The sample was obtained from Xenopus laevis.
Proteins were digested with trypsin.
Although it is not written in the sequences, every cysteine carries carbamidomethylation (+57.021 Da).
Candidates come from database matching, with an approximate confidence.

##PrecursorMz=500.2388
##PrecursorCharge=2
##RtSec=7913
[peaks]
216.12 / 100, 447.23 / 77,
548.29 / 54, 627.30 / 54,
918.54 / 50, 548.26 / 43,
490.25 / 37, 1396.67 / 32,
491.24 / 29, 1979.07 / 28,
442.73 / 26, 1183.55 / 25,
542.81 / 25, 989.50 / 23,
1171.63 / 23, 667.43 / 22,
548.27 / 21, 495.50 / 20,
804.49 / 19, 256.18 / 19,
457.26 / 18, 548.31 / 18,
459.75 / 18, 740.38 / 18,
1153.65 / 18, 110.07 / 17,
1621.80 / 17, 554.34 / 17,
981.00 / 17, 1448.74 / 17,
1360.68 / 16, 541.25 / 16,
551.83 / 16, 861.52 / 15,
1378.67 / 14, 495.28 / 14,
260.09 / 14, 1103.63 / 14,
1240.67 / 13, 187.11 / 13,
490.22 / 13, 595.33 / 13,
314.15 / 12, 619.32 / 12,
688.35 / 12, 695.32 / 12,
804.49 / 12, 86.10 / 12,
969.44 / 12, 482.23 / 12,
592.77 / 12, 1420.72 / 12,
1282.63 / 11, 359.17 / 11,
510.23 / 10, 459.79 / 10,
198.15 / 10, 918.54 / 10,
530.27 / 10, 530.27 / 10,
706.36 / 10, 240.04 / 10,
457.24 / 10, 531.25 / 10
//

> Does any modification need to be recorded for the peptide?
No modification to report.

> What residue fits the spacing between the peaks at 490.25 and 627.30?
The peaks are 137.05 apart, matching histidine (H) with residue mass 137.06.

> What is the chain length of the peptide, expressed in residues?
Number of residues: 8.

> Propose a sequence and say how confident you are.
* DGSIHWER, confident, 98%

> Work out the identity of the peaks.
L/I immonium 86.10, H immonium 110.07, b3 260.09, y4 2+ 314.15, y7 2+ 442.73, y3 490.25, precursor-H2O 2+ 491.24, b5 510.23, y4 627.30, y5 740.38

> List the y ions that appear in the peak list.
y3, y4, y5 and y7.